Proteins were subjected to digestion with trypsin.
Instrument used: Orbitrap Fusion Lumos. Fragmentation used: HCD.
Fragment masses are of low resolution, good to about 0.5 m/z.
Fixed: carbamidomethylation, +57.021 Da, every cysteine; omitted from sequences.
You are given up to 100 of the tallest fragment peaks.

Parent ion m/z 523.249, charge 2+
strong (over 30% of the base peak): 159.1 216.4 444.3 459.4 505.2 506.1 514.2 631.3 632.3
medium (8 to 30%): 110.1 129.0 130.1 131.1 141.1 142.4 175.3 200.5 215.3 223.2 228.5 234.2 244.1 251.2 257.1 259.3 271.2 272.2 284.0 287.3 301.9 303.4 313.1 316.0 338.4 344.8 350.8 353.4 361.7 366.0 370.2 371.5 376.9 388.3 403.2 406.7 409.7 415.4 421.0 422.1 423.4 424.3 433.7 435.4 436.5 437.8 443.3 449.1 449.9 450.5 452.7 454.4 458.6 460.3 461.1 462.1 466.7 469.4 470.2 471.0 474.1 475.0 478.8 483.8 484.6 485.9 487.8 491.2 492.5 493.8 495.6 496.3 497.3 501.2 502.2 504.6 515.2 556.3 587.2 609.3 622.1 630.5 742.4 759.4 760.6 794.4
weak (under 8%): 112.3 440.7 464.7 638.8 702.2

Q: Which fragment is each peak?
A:
m/z 234.2: y2+ +SK
m/z 459.4: y4+ +PQ
m/z 631.3: y6+ +GD
m/z 759.4: y7+ +Q
m/z 444.3: y9++ +GA
m/z 159.1: b2+ +SA
m/z 216.4: b3+ +G
m/z 287.3: b4+ +A
m/z 587.2: b7+ +QGD
m/z 141.1: b2-H2O+
m/z 794.4: b9-H2O+
m/z 131.1: a2+
m/z 514.2: precursor-H2O++
m/z 460.3: y4+ isotope

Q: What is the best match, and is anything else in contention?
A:
  SAGAQGDPQSK, probability 99%

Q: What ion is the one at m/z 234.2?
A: m/z 234.2 corresponds to y2+, i.e. the last 2 residues (SK), charge 1+.

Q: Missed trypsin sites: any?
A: Count: 0.

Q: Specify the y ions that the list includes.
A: y2, y4, y6, y7 and y9.

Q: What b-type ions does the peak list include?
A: b2, b3, b4 and b7.